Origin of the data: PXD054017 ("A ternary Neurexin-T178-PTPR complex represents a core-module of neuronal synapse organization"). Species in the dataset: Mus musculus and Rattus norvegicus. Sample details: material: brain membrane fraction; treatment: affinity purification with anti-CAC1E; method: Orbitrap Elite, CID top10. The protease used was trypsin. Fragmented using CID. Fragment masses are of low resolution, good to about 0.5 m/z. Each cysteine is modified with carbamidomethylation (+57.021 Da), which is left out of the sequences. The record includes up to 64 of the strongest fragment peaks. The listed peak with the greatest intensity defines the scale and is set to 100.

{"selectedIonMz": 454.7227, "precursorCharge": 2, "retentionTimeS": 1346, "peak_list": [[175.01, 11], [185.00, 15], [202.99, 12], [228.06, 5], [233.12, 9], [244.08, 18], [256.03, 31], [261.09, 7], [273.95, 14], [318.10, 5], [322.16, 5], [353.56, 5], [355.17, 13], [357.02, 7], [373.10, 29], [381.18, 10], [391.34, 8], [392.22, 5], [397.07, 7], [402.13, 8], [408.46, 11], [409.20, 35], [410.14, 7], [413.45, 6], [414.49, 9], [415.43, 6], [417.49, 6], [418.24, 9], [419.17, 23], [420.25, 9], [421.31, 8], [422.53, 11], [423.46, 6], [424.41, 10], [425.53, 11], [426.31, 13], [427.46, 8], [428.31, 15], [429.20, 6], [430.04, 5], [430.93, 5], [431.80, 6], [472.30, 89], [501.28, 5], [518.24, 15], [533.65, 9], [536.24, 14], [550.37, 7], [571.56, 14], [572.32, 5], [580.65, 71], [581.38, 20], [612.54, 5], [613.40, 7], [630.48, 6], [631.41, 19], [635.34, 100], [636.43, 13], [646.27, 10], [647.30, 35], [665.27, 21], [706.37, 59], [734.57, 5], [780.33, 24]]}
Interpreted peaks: 244.08 = y(2) +PK, 373.10 = y(3) +E, 472.30 = y(4) +V, 635.34 = y(5) +Y, 706.37 = y(6) +A, 202.99 = b(2) +DS, 273.95 = b(3) +A, 536.24 = b(5) +YV, 665.27 = b(6) +E, 355.17 = y(3)-H2O, 185.00 = b(2)-H2O, 256.03 = b(3)-H2O, 419.17 = b(4)-H2O, 518.24 = b(5)-H2O, 647.30 = b(6)-H2O, 175.01 = a(2), 420.25 = b(4)-H2O M+1, 636.43 = y(5) M+1
Top hit: DSAYVEPK (prob. 99%)
Mods: none
Calculated mass: 907.4287 Da
Share of listed intensity explained: 52%
Backbone bonds with an ion: 5 of 7
Neutral mass: 907.431 Da
Stretches of unproven order: D1-S2, P7-K8